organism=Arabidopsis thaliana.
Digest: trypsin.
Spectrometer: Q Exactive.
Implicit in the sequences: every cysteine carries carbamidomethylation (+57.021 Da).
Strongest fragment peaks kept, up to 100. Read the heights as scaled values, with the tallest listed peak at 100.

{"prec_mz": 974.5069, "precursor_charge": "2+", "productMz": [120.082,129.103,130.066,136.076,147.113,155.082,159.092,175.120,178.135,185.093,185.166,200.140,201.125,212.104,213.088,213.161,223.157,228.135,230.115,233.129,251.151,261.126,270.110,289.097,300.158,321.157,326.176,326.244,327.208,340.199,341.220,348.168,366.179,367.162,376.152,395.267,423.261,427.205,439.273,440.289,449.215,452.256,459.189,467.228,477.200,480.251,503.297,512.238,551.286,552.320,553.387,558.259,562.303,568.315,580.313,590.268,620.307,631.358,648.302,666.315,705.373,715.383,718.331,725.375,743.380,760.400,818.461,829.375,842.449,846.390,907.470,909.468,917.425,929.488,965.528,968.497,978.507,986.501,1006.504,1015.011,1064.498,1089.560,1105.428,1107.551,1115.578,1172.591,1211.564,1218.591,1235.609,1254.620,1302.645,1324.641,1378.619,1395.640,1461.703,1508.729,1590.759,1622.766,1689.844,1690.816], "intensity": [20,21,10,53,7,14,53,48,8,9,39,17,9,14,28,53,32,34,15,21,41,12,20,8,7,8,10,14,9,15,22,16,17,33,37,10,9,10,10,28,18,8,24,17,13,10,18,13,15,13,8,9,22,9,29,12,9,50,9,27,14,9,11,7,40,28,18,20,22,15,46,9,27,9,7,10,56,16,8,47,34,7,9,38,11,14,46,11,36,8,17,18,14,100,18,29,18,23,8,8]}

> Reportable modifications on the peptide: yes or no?
No, nothing to report.

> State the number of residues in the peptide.
It contains 17 residues.

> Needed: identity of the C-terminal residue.
It is arginine (R).

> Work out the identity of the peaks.
m/z 175.120: y1 +R
m/z 503.297: y4 +SQL
m/z 631.358: y6 +GA
m/z 760.400: y7 +E
m/z 907.470: y8 +F
m/z 978.507: y9 +A
m/z 1107.551: y10 +E
m/z 1235.609: y11 +Q
m/z 1395.640: y12 +C
m/z 1508.729: y13 +I
m/z 1622.766: y14 +N
m/z 213.161: b2 +VL
m/z 326.244: b3 +L
m/z 440.289: b4 +N
m/z 743.380: y7-NH3
m/z 1218.591: y11-NH3
m/z 1378.619: y12-NH3
m/z 423.261: b4-NH3
m/z 185.166: a2
m/z 341.220: LLN internal
m/z 477.200: EAFE internal
m/z 120.082: imm. F

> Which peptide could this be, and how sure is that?
VLLNICQEAFEGASQLR
Certainty: near certain, 99%